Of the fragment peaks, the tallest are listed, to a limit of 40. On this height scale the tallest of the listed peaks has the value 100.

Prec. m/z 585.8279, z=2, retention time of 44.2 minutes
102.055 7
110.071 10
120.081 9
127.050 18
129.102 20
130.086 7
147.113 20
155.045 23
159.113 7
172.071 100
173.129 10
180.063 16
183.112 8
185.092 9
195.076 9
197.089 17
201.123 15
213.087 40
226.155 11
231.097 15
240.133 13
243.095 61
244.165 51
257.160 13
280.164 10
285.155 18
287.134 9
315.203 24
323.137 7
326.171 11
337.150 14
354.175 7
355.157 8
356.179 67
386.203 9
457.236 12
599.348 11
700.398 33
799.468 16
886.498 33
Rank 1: GNISVTANVAPK
How sure: firm, 99%
Alternative assignments: n/a
Chemical formula: C50H87N15O17; Calculated mass: 1169.6404 Da; Backbone bonds with an ion: 8 of 11; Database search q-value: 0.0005
Peak labels: 129.102 -> y1-H2O, 130.086 -> y1-NH3, 147.113 -> y1, 155.045 -> b2-NH3, 172.071 -> b2, 173.129 -> int(IS-CO), 183.112 -> int(IS-H2O), 201.123 -> int(IS), 226.155 -> y2-H2O, 244.165 -> y2, 257.160 -> a3, 285.155 -> b3, 287.134 -> int(TAN), 315.203 -> y3, 354.175 -> b4-H2O, 355.157 -> b4-NH3, 386.203 -> int(VTAN), 599.348 -> y6, 700.398 -> y7, 799.468 -> y8, 886.498 -> y9

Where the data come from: Proteolysis: trypsin. Mass spectrometer: Q Exactive. Fragmentation method: HCD.